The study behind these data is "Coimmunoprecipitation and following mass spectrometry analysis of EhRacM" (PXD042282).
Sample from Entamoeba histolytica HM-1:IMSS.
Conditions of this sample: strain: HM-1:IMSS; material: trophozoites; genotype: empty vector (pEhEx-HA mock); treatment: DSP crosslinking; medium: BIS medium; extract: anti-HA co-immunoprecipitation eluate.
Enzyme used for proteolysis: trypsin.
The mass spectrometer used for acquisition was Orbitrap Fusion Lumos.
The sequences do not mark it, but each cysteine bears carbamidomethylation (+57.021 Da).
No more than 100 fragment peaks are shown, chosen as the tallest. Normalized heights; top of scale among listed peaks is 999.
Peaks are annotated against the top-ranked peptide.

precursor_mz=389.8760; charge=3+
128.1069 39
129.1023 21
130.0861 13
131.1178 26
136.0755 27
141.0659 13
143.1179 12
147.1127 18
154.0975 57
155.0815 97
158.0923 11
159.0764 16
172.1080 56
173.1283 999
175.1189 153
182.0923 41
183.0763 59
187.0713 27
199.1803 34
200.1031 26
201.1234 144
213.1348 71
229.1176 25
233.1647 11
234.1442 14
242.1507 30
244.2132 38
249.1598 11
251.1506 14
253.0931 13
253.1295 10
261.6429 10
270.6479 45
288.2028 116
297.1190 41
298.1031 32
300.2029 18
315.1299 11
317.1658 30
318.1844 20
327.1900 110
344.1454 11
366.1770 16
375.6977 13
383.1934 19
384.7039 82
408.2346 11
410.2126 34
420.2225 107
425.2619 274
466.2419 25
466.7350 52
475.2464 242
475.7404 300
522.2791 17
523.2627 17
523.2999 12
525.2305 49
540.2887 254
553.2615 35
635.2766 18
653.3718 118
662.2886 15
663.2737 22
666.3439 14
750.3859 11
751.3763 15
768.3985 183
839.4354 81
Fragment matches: y1 at 175.1189, y2 at 288.2028, y3 at 425.2619, y3++ at 213.1348, y4 at 540.2887, y4++ at 270.6479, y5 at 653.3718, y5++ at 327.1900, y6 at 768.3985, y6++ at 384.7039, y7 at 839.4354, y7++ at 420.2225, b2 at 201.1234, y1-NH3 at 158.0923, y3-NH3 at 408.2346, y4-H2O at 522.2791, y4-NH3 at 523.2627, y4-H2O++ at 261.6429, y5-H2O++ at 318.1844, y6-H2O at 750.3859, y6-NH3 at 751.3763, y6-H2O++ at 375.6977, y8-H2O++ at 475.2464, y8-NH3++ at 475.7404, b4-NH3 at 383.1934, a2 at 173.1283, internal-AD-CO at 159.0764, internal-QA-CO at 172.1080, internal-AD at 187.0713, internal-QA at 200.1031, internal-DL at 229.1176, internal-LQ at 242.1507, internal-HL at 251.1506, internal-DH at 253.0931, internal-QAD at 315.1299, internal-DLD at 344.1454, internal-LDH at 366.1770
Peptide call: SLQADLDHLR
Estimated probability: 0.99
Alternative assignments: none
PTMs: none
Chemical formula: C49H82N16O17
Error: +1.5 ppm
Share of listed intensity explained: 80%
Backbone bonds with an ion: 8 of 9
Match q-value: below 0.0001
Source protein: 26s proteasome subunit P45 family protein, putative (EHI_177320, C4LY36)
Protein positions: 17-26
Order taken from the database: S1-L2